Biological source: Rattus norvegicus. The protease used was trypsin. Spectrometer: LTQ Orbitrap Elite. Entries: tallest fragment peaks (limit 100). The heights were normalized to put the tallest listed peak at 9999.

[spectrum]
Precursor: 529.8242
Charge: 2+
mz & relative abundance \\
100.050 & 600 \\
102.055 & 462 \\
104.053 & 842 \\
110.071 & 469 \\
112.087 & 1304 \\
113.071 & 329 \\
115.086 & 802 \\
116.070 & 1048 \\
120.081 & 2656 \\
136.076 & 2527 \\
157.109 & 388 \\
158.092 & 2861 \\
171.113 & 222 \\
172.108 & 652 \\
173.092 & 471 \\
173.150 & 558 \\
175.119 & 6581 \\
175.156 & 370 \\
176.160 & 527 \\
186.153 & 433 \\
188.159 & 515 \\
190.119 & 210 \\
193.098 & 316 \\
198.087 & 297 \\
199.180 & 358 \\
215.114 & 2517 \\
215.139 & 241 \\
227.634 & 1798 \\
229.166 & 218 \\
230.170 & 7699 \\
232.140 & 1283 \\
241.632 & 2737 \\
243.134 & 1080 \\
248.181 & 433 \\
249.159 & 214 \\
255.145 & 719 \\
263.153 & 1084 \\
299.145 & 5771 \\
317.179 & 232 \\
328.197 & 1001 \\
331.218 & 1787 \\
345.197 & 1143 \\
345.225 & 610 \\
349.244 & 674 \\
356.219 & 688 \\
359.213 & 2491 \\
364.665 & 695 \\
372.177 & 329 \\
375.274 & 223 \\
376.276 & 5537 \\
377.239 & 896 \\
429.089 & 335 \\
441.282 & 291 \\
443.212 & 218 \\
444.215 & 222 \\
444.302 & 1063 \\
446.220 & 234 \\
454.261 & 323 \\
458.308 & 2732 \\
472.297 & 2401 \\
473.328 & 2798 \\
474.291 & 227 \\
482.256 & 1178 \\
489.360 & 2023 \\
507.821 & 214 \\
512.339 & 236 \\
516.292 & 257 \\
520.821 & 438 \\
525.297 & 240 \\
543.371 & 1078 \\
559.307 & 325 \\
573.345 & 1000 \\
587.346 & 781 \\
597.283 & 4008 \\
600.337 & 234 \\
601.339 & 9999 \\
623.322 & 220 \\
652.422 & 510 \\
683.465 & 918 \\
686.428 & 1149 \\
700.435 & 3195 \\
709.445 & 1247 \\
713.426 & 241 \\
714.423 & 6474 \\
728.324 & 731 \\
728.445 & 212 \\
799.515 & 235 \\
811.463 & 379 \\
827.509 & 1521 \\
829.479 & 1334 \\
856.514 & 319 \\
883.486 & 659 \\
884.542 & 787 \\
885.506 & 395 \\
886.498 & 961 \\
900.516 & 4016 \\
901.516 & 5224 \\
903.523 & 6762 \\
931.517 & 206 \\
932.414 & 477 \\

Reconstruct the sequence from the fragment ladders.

With a charge of 2+, the precursor at m/z 529.8242 amounts to 1057.634 Da as a neutral molecule.

The y-ion series, read from the C-terminus, with a start of 19.018 (water plus a proton):
y1 175.119: +156.101 = R
y2 232.140: +57.021 = G
y3 345.225: +113.085 = L/I
y4 458.308: +113.083 = L/I
y5 587.346: +129.038 = E
y6 700.435: +113.089 = L/I
From: last y ion; to: whole peptide (MH+); difference: 358.21 = E with the terminal +229.16

b series | from N-terminus | start H+ (1.007):
b1 359.213: +358.206 = E with the terminal +229.16
b2 472.297: +113.084 = L/I
b3 601.339: +129.042 = E
b4 714.423: +113.084 = L/I
b5 827.509: +113.086 = L/I
Whole peptide (MH+, less water) minus the last b ion: 213.12 = possibly G + R, or N + V (order not shown)

Matched to [TMT6plex]-ELELLGR, 1057.633 Da calc. The mass differences alone cannot distinguish L from I.

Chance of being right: 99%
Explained peaks: 175.119: y1; 232.140: y2; 345.225: y3; 458.308: y4; 587.346: y5; 700.435: y6; 359.213: b1; 472.297: b2; 601.339: b3; 714.423: b4; 827.509: b5; 157.109: y1-H2O; 158.092: y1-NH3; 215.114: y2-NH3; 328.197: y3-NH3; 441.282: y4-NH3; 331.218: a1; 444.302: a2; 573.345: a3; 686.428: a4; 799.515: a5; 520.821: precursor-H2O++; 356.219: internal LEL; 102.055: imm. E; 112.087: imm. R-NH3; 230.170: intact tag